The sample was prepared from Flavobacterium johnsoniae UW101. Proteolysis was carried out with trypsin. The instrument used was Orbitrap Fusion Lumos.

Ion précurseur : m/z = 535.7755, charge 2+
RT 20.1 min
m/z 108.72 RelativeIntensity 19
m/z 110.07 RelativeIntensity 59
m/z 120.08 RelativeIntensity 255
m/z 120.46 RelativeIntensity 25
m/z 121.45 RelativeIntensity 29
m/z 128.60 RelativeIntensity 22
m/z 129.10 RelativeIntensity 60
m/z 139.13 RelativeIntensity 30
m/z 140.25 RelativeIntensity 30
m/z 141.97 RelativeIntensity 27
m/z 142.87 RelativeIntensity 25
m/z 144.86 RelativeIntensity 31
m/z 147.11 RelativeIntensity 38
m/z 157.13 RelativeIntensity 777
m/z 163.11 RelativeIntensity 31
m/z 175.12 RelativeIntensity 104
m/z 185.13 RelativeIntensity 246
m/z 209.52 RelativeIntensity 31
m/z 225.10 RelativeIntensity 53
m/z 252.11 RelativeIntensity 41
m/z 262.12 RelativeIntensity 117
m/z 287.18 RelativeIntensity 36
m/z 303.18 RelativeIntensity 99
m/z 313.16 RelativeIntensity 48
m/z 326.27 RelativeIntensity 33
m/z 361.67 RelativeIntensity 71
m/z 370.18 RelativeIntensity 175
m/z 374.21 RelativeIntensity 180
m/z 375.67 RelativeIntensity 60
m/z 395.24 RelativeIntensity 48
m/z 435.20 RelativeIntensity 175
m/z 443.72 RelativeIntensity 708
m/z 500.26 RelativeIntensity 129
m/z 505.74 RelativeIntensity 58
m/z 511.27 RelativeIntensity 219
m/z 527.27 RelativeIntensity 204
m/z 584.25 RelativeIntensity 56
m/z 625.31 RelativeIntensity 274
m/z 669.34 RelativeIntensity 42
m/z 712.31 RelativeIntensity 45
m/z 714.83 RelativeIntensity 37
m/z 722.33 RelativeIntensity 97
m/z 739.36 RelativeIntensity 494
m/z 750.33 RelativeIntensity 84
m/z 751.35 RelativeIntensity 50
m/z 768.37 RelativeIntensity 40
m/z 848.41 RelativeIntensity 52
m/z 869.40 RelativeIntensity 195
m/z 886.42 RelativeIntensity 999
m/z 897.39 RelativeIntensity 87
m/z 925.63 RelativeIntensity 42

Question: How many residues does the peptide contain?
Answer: It contains 9 residues.

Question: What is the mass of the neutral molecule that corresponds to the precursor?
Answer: M = (m/z − 1.00728) × 2 = 1069.536 Da.

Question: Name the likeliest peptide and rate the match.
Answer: AIFNNHAQR (high)

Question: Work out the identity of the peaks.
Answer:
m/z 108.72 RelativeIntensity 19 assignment ?
m/z 110.07 RelativeIntensity 59 assignment Imm-H
m/z 120.08 RelativeIntensity 255 assignment Imm-F
m/z 120.46 RelativeIntensity 25 assignment ?
m/z 121.45 RelativeIntensity 29 assignment ?
m/z 128.60 RelativeIntensity 22 assignment ?
m/z 129.10 RelativeIntensity 60 assignment ?
m/z 139.13 RelativeIntensity 30 assignment ?
m/z 140.25 RelativeIntensity 30 assignment ?
m/z 141.97 RelativeIntensity 27 assignment ?
m/z 142.87 RelativeIntensity 25 assignment ?
m/z 144.86 RelativeIntensity 31 assignment ?
m/z 147.11 RelativeIntensity 38 assignment ?
m/z 157.13 RelativeIntensity 777 assignment a2
m/z 163.11 RelativeIntensity 31 assignment ?
m/z 175.12 RelativeIntensity 104 assignment y1
m/z 185.13 RelativeIntensity 246 assignment b2
m/z 209.52 RelativeIntensity 31 assignment ?
m/z 225.10 RelativeIntensity 53 assignment ?
m/z 252.11 RelativeIntensity 41 assignment NH internal
m/z 262.12 RelativeIntensity 117 assignment FN internal
m/z 287.18 RelativeIntensity 36 assignment ?
m/z 303.18 RelativeIntensity 99 assignment y2
m/z 313.16 RelativeIntensity 48 assignment y5++
m/z 326.27 RelativeIntensity 33 assignment ?
m/z 361.67 RelativeIntensity 71 assignment y6-NH3++
m/z 370.18 RelativeIntensity 175 assignment y6++
m/z 374.21 RelativeIntensity 180 assignment y3
m/z 375.67 RelativeIntensity 60 assignment ?
m/z 395.24 RelativeIntensity 48 assignment ?
m/z 435.20 RelativeIntensity 175 assignment y7-NH3++
m/z 443.72 RelativeIntensity 708 assignment y7++
m/z 500.26 RelativeIntensity 129 assignment y8++
m/z 505.74 RelativeIntensity 58 assignment ?
m/z 511.27 RelativeIntensity 219 assignment y4
m/z 527.27 RelativeIntensity 204 assignment precursor-NH3++
m/z 584.25 RelativeIntensity 56 assignment ?
m/z 625.31 RelativeIntensity 274 assignment y5
m/z 669.34 RelativeIntensity 42 assignment ?
m/z 712.31 RelativeIntensity 45 assignment ?
m/z 714.83 RelativeIntensity 37 assignment ?
m/z 722.33 RelativeIntensity 97 assignment y6-NH3
m/z 739.36 RelativeIntensity 494 assignment y6
m/z 750.33 RelativeIntensity 84 assignment ?
m/z 751.35 RelativeIntensity 50 assignment b7-NH3
m/z 768.37 RelativeIntensity 40 assignment b7
m/z 848.41 RelativeIntensity 52 assignment ?
m/z 869.40 RelativeIntensity 195 assignment y7-NH3
m/z 886.42 RelativeIntensity 999 assignment y7
m/z 897.39 RelativeIntensity 87 assignment ?
m/z 925.63 RelativeIntensity 42 assignment ?

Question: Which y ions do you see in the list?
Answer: y1, y2, y3, y4, y5, y6, y7 and y8.

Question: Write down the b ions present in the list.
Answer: b2 and b7.

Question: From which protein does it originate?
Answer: SusC-like TonB-dependent receptor (Fjoh_1560, A5FJN2), residues 298 to 306.

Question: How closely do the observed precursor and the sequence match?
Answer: Compared with the calculated m/z (535.7781), the error amounts to -4.9 ppm.